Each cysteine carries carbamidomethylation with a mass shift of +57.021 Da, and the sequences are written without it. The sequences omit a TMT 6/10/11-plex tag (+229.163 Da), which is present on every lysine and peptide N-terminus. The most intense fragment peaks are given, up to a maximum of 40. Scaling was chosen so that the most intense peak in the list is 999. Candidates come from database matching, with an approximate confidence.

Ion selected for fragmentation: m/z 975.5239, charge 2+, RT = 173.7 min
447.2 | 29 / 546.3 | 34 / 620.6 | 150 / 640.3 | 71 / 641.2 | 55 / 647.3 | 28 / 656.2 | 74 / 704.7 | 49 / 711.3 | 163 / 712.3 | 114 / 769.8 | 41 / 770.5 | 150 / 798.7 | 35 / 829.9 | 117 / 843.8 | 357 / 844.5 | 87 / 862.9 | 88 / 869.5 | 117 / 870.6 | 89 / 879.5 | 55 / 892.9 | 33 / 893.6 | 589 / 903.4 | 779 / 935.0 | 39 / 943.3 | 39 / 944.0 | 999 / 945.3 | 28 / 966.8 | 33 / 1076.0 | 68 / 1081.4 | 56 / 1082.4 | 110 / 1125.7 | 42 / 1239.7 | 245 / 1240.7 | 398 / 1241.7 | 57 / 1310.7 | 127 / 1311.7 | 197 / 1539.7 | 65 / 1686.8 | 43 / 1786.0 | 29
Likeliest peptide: RVIISAPSADAPMFVM(+15.99)
Match probability: 98%
Modifications: oxidation on M16 | Calculated mass: 1949.0317 Da | Precursor mass error: +0.8 ppm | Specificity: one end was not made by the enzyme | Residues the ladder does not order: R1-S5, P7-D10, P12-M13
Peak labels: 620.6 (b10(2+)); 640.3 (y5); 711.3 (y6); 769.8 (b13(2+)); 770.5 (a5); 798.7 (b5); 843.8 (b14(2+)); 869.5 (b6); 892.9 (b15(2+)); 1081.4 (y10); 1239.7 (b10); 1310.7 (b11)

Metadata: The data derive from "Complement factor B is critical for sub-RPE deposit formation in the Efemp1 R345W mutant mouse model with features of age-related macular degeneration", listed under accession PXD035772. The material is from Mus musculus. For digestion, trypsin was used. Instrument: Orbitrap Fusion Lumos; fragmentation: CID. Fragment tolerance: 0.5 m/z.